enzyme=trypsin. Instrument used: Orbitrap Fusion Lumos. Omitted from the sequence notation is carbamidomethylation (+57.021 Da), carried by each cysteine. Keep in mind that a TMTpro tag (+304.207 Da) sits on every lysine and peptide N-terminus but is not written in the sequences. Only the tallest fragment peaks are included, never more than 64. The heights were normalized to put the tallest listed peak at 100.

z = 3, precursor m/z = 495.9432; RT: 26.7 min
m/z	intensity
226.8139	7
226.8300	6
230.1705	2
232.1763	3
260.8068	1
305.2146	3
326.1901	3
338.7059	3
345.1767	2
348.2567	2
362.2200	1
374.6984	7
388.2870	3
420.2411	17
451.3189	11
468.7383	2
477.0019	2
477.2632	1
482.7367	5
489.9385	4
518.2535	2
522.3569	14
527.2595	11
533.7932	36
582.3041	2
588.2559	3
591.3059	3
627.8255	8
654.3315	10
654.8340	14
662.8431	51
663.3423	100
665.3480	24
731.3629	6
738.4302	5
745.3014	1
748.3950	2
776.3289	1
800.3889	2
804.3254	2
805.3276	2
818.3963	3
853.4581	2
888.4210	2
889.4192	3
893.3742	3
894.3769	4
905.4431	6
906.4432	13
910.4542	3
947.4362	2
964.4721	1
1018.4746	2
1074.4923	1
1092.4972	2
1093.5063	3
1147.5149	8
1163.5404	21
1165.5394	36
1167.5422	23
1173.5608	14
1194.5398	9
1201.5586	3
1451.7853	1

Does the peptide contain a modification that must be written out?
Yes, namely deamidation on N1.

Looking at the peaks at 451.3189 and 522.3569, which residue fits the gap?
They sit 71.0380 apart, and that matches alanine (A) (residue mass 71.0371).

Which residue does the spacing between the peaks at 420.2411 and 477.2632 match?
Measured gap 57.0221 versus residue mass 57.0215: a match to glycine (G).

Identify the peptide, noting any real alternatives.
N(deam)GRDSEAK [very high]

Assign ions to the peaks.
y1+ = 451.3189 | y2+ = 522.3569 | y4+ = 738.4302 | y5+ = 853.4581 | y7++ = 533.7932 | b1+ = 420.2411 | b2+ = 477.2632 | b4+ = 748.3950 | b4++ = 374.6984 | b6+ = 964.4721 | b6++ = 482.7367 | b7++ = 518.2535 | b4-NH3+ = 731.3629 | b5-NH3+ = 818.3963 | b6-NH3+ = 947.4362 | b7-NH3+ = 1018.4746 | precursor-H2O+++ = 489.9385 | tag ion = 305.2146

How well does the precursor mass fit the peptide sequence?
Compared with the calculated m/z (495.9433), the error amounts to -0.2 ppm.

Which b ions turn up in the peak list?
b1, b2, b4, b6 and b7.

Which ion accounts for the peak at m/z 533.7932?
The ion y7++ accounts for m/z 533.7932: the last 7 residues (GRDSEAK), charge 2+.